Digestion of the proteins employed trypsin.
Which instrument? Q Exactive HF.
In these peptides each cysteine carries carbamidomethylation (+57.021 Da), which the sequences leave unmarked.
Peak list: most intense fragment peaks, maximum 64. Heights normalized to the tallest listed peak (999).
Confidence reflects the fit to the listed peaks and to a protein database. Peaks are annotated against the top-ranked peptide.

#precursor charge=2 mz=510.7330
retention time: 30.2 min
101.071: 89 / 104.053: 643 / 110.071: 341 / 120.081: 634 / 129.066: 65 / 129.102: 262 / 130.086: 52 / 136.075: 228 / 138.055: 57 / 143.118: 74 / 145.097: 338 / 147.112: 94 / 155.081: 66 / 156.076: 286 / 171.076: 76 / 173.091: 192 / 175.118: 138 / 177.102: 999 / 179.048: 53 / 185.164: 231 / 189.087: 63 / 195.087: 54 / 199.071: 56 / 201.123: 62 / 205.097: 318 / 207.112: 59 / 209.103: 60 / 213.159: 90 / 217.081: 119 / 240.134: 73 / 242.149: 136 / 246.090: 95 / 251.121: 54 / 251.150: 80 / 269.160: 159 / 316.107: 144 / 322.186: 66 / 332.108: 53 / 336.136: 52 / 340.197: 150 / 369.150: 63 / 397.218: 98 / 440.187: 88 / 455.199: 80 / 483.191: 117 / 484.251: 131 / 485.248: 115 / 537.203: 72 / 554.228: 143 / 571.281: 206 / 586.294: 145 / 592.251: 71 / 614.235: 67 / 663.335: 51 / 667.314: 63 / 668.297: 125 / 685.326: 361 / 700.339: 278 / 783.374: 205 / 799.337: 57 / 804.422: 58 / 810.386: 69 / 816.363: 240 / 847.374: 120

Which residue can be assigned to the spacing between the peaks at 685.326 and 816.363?
The gap equals 131.037 and corresponds to methionine (M), which has a residue mass of 131.040.

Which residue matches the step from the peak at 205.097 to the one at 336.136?
Delta = 131.039; match: methionine (M) (residue mass 131.040).

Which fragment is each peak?
340.197 = y3; 397.218 = y4; 484.251 = y5; 571.281 = y6; 685.326 = y7; 816.363 = y8; 205.097 = b2; 336.136 = b3; 322.186 = y3-H2O; 667.314 = y7-H2O; 668.297 = y7-NH3; 799.337 = y8-NH3; 177.102 = a2; 195.087 = int GH; 209.103 = int HA; 246.090 = int MN; 369.150 = int SSGH; 104.053 = Imm-M; 110.071 = Imm-H; 120.081 = Imm-F

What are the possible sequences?
GFMNSSGHAI
Posterior probability: 98%

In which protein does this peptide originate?
DELTA-actitoxin-Ate1a (P61915, Actinia tenebrosa), residues 197 to 206; number of other genes with the same peptide: 2.

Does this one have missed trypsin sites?
Missed sites: 0.

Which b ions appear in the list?
b2 and b3.